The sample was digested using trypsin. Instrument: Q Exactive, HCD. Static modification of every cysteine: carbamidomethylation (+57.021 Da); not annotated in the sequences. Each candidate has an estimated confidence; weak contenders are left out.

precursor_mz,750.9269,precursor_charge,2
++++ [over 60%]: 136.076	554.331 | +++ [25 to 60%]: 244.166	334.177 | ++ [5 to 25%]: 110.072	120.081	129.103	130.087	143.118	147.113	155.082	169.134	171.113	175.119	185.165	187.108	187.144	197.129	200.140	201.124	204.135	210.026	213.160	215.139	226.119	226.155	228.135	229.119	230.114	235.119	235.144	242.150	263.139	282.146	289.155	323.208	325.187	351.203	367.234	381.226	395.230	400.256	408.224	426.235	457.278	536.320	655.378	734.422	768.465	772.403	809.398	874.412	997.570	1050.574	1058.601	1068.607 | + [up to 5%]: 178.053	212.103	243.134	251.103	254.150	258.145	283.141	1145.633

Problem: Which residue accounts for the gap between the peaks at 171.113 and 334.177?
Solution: It works out to 163.064, which fits tyrosine (Y) (residue mass 163.063).

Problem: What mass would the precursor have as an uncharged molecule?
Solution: 1499.839 Da; that is (m/z − 1.00728) times 2.

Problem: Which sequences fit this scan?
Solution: GIYVATQLTPGPVGK
Confidence: 99%

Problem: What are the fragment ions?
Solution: y1 +K at 147.113; y2 +G at 204.135; y4 +PV at 400.256; y5 +G at 457.278; y6 +P at 554.331; y7 +T at 655.378; y8 +L at 768.465; y10 +TQ at 997.570; y11 +A at 1068.607; b2 +GI at 171.113; b3 +Y at 334.177; y1-H2O at 129.103; y1-NH3 at 130.087; y2-NH3 at 187.108; a2 at 143.118; int. PG at 155.082; int. PV-CO at 169.134; int. LT-CO at 187.144; int. PV at 197.129; int. TQ-H2O at 212.103; int. LT at 215.139; int. TQ at 230.114; int. YV-CO at 235.144; int. QL at 242.150; int. GPV at 254.150; int. YV at 263.139; int. PGPV at 351.203; int. PGPVG at 408.224; immonium Y at 136.076

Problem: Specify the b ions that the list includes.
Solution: b2 and b3.

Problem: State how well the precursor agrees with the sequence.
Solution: The calculated m/z comes out at 750.9247, for an error of +3.0 ppm.